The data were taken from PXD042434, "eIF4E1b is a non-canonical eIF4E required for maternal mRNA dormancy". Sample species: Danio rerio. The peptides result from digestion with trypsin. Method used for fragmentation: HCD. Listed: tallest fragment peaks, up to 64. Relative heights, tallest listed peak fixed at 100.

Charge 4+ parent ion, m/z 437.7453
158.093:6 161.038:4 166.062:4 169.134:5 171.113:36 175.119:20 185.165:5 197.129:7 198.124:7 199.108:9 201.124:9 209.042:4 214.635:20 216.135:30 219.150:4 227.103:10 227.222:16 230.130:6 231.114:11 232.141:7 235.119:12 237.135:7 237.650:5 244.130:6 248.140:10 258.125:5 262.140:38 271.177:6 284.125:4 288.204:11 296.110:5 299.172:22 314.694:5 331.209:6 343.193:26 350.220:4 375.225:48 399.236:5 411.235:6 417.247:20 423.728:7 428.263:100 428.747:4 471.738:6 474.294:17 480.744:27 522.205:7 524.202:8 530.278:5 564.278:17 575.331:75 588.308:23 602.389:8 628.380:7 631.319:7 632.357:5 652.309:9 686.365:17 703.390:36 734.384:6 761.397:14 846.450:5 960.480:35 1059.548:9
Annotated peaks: y2 +DK (262.140), y3 +L (375.225), y4 +V (474.294), y4 2+ (237.650), y11 3+ (417.247), b2 +SK (216.135), b8 (846.450), b8 2+ (423.728), b11 2+ +ITD (588.308), y2-H2O (244.130), b2-H2O (198.124), b2-NH3 (199.108), int(PEG) (284.125), int(PHITD) (564.278), int(PEGLPH) (631.319)
Shortlist:
- SKPEGLPHITDVVLDK | 0.90
Calculated mass: 1746.9516 Da
Bond coverage: 7 of 15
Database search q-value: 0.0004
Protein match: Eukaryotic translation initiation factor 4 gamma 1-like isoform X1 (eif4g1b, A0AC58HE06)
Specificity: one end was not made by the enzyme
Order not fixed by the main ion series: S1-K2, P3-G5, L6-H8, I9-D11, D15-K16